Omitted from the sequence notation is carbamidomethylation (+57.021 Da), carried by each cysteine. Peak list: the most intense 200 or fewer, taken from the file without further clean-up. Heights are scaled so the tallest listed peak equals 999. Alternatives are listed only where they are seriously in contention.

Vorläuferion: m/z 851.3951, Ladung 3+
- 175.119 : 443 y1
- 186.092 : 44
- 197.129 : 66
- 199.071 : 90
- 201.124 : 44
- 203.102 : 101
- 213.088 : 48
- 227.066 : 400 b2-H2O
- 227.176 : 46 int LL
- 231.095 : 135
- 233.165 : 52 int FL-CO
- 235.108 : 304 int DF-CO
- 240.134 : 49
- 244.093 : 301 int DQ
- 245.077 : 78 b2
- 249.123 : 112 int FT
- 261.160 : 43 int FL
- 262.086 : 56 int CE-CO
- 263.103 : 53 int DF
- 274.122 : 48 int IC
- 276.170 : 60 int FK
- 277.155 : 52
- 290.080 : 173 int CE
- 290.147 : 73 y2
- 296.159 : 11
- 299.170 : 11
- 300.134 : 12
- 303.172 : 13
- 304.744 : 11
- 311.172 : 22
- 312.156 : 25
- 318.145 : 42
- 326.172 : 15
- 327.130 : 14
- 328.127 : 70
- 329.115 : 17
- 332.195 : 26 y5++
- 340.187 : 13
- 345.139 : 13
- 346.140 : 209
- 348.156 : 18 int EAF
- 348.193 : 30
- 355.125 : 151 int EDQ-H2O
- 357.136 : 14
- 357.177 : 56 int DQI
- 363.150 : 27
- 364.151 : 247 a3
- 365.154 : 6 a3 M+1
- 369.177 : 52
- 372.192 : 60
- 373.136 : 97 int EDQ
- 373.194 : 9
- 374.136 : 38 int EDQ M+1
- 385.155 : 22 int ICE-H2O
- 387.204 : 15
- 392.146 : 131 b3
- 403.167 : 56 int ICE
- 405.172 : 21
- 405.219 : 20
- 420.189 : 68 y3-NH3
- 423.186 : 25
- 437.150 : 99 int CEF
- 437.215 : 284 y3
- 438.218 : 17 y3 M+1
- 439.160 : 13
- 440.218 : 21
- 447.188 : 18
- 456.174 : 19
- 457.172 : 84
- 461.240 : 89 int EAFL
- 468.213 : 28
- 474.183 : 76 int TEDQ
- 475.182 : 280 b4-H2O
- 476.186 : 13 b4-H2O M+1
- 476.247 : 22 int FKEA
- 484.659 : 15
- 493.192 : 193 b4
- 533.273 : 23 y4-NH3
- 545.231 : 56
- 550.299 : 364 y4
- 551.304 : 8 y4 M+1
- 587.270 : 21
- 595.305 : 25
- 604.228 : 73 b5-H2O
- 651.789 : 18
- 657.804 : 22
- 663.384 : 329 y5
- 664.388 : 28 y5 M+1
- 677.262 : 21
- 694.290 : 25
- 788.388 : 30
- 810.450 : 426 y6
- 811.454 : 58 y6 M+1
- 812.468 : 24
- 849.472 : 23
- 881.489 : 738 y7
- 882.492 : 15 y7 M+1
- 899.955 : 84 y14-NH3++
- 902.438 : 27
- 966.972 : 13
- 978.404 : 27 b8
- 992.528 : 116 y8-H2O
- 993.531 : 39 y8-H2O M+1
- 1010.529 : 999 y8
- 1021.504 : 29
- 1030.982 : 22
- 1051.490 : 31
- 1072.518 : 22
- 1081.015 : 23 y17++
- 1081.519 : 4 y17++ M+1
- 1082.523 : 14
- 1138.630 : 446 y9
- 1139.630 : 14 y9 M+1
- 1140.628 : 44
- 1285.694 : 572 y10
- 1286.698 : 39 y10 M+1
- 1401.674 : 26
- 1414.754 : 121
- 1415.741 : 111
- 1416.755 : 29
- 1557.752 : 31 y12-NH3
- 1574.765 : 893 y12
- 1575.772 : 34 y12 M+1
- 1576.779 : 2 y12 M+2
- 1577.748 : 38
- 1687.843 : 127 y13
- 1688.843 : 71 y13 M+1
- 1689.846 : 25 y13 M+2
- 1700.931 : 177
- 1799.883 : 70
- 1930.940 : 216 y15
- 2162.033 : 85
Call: (+42.01)-SDFTEDQICEFKEAFLLFDR
Chance of being right: 0.99
Modifications: acetylation on the N-terminus
Molecular formula: C115H166N26O38S
Theoretical neutral mass: 2551.1577 Da
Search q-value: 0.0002
Order taken from the database: S1-D2, D6-Q7, C9-E10

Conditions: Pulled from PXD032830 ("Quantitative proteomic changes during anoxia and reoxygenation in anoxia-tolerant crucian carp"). Sample details: organism: Carassius carassius. Proteins were subjected to digestion with trypsin. Recorded on Q Exactive.